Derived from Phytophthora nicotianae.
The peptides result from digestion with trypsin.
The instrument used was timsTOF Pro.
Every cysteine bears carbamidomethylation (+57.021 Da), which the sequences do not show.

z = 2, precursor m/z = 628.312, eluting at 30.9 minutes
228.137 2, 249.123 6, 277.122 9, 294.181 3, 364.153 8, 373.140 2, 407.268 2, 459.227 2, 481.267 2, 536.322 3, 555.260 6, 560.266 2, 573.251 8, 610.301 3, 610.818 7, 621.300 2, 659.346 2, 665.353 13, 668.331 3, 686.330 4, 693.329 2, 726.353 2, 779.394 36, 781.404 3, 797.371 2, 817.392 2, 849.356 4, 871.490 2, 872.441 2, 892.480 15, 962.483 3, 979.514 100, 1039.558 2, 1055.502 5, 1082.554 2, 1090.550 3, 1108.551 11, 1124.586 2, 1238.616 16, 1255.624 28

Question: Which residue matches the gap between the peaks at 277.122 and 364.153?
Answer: Difference 87.031, in line with serine (S) (residue mass 87.032).

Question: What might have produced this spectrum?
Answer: FESLNEELFK (confident, 99%)

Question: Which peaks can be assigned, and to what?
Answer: 979.514 is y8, 779.394 is y6, 1255.624 is precursor, 892.480 is y7, 665.353 is y5, 1108.551 is y9, 277.122 is b2, 364.153 is b3, 249.123 is a2, 849.356 is b7, 1090.550 is y9-H2O, 294.181 is y2, 962.483 is y8-NH3, 407.268 is y3, 459.227 is b4-H2O, 228.137 is int(LN)

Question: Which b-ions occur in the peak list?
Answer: b2, b3 and b7.